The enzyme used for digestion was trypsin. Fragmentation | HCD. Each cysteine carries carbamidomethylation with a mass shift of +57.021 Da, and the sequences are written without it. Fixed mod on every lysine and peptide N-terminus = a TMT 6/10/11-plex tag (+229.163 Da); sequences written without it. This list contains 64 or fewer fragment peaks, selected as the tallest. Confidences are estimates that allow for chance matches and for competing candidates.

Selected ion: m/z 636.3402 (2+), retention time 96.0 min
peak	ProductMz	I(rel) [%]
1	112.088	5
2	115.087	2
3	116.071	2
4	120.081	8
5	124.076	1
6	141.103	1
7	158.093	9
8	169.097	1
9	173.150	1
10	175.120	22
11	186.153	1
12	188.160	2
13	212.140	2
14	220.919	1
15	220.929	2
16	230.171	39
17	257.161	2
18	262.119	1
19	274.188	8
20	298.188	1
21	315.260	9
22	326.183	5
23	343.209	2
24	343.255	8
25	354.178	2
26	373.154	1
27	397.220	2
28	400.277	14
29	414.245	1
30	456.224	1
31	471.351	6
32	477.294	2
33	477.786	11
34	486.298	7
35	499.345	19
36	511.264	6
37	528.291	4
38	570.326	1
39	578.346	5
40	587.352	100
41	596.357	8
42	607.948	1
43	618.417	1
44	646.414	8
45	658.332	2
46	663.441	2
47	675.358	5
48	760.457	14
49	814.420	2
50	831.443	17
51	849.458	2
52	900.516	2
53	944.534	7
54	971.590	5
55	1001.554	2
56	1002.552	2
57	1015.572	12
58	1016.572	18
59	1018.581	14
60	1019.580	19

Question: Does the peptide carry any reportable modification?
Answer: Yes, the peptide bears phosphorylation on S7.

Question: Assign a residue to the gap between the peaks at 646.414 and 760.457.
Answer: Peak-to-peak difference 114.043; matches asparagine (N), residue mass 114.043.

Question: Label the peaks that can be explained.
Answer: 175.120 is y1 +R, 274.188 is y2 +V, 343.255 is b1 +I, 400.277 is b2 +G, 499.345 is b3 +V, 646.414 is b4 +F, 760.457 is b5 +N, 158.093 is y1-17, 257.161 is y2-17, 343.209 is y3-98, 414.245 is y4-98, 528.291 is y5-98, 675.358 is y6-98, 831.443 is y8-98, 900.516 is b7-98, 315.260 is a1, 471.351 is a3, 618.417 is a4, 587.352 is precursor-98^2, 262.119 is internal FN, 112.088 is immonium R-17, 120.081 is immonium F, 230.171 is cleaved tag

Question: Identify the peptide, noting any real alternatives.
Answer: IGVFNAS[Phospho]VR (0.99)

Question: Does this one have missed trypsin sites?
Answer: No, none.

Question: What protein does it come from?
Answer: Ras-related protein Rab-23 (Rab23, Q9D4I9), residues 191 to 199.